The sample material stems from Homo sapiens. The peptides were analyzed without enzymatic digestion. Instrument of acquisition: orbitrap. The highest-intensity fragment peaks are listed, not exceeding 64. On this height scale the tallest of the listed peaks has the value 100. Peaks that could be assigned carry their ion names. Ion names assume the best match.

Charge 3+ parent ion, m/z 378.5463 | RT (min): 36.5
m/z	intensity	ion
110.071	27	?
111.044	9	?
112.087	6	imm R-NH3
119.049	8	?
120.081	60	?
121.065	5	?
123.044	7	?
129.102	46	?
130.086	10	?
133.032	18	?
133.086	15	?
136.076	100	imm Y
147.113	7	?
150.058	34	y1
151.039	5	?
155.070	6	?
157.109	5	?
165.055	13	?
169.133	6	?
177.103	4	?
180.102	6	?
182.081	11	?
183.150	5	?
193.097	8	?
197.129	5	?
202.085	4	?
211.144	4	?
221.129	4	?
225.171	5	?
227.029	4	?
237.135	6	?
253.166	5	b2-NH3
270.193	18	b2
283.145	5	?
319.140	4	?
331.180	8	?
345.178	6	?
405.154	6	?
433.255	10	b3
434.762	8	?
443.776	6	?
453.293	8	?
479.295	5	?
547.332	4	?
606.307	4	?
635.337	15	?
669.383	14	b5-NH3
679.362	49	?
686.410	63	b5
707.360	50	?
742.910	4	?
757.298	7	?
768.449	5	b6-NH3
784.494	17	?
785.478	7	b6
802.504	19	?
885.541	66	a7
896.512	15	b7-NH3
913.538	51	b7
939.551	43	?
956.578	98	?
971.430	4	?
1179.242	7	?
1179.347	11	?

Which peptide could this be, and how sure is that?
RLYPRVQAM (firm)

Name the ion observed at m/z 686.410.
The peak at m/z 686.410 belongs to b5, i.e. the first 5 residues (RLYPR), charge 1+.

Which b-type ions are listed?
b2, b3, b5, b6 and b7.